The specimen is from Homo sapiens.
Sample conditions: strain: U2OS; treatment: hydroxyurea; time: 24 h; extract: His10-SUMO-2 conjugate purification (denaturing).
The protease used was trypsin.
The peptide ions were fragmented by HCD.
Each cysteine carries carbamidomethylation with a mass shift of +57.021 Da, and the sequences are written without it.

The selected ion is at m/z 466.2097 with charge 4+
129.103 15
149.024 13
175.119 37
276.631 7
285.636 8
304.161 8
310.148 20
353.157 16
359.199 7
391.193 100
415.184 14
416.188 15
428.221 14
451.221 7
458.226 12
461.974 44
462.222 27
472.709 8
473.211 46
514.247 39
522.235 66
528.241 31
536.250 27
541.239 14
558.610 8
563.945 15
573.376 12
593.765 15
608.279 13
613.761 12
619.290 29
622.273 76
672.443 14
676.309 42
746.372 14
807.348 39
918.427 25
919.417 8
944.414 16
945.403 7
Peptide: GDSRGPPNHHMGPMSER
Match confidence: 0.99
Precursor mass error: -0.6 ppm
Bonds covered: 12 of 16
From protein: pre-mRNA 3' end processing protein WDR33 (WDR33, Q9C0J8)
Location: 957-973
Neutral mass: 1860.810 Da
Order taken from the database: G1-R4, P7-N8
Annotated peaks: 391.193 [y_3]; 622.273 [b_12²⁺]; 522.235 [y_4]; 473.211 [b_5]; 676.309 [y_6]; 807.348 [y_7]; 175.119 [y_1]; 528.241 [b_10²⁺]; 619.290 [y_5]; 918.427 [b_9]; 310.148 [y_5²⁺]; 944.414 [y_8]; 416.188 [b_4]; 593.765 [b_11²⁺]; 541.239 [y_9²⁺]; 415.184 [b_12³⁺]; 613.761 [b_12-NH3²⁺]; 304.161 [y_2]; 472.709 [y_8²⁺]; 285.636 [b_6²⁺]; 276.631 [b_6-H2O²⁺]